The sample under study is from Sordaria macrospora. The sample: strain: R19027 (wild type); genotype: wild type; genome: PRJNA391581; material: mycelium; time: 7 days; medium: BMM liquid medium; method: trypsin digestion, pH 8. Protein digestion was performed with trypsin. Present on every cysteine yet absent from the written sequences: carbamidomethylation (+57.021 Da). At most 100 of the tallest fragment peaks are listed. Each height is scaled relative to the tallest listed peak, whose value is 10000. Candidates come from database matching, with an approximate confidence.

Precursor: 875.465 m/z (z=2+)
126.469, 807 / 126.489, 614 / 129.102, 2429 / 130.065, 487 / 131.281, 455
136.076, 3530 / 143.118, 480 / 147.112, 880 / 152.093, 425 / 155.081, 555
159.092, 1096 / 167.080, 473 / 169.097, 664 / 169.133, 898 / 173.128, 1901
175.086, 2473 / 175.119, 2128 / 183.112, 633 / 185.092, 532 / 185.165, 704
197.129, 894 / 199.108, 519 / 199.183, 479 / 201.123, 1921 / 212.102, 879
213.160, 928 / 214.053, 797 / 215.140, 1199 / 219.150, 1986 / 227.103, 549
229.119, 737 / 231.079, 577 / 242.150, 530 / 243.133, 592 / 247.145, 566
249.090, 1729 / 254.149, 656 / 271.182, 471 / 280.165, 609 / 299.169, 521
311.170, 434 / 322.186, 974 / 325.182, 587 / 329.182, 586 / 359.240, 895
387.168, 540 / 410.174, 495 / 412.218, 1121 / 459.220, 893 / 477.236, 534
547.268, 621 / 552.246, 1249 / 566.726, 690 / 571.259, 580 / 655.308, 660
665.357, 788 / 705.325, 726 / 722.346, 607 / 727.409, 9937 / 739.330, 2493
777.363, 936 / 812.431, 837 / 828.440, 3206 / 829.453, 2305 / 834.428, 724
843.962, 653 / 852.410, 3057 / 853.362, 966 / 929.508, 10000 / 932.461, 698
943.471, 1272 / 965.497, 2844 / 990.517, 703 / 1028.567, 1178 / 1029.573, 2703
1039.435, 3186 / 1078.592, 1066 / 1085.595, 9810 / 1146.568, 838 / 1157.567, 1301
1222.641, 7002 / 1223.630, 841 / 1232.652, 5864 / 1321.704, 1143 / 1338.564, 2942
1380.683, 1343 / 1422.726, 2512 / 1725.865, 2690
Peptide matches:
1. VGITM[Oxidation]FGVTTPGVDAIR | 0.90
PTMs: oxidation on M5; Molecular formula: C77H128N20O24S; From protein: Uncharacterized protein (SMACR_01553, A0A8S9A366); Species: Sordaria macrospora; Precursor neutral mass: 1748.915 Da; Order taken from the database: V1-M5, P11-D14, A15-I16
Marked peaks: 129.102 a2, 175.119 y1, 254.149 internal-PGV, 271.182 y2-17, 359.240 y3, 722.346 b7, 727.409 y7, 929.508 y9, 1028.567 y10, 1085.595 y11, 1232.652 y12